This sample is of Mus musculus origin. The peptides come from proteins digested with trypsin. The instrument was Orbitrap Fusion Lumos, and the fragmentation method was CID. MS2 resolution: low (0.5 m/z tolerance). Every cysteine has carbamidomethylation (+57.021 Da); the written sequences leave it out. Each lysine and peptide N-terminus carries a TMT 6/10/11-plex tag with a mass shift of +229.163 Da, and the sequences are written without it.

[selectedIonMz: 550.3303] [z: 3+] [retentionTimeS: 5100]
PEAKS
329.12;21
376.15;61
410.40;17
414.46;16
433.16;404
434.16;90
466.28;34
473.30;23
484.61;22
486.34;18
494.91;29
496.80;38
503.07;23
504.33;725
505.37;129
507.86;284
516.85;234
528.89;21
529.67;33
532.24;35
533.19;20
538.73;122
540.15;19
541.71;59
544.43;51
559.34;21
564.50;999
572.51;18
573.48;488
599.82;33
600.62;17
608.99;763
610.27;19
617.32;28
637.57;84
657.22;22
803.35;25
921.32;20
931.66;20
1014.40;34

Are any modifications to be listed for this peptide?
Negative.

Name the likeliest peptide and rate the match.
ALNFQQTIAGK [99%]

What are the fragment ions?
{"564.50": "b8-18^2", "608.99": "b9^2", "504.33": "y3", "573.48": "b8^2", "433.16": "y2", "507.86": "b7-18^2", "516.85": "b7^2", "505.37": "y3+i", "434.16": "y2+i", "637.57": "b10^2", "376.15": "y1", "1014.40": "b7-18", "466.28": "b6^2", "599.82": "b9-18^2", "617.32": "y4", "803.35": "b5", "657.22": "b4-18"}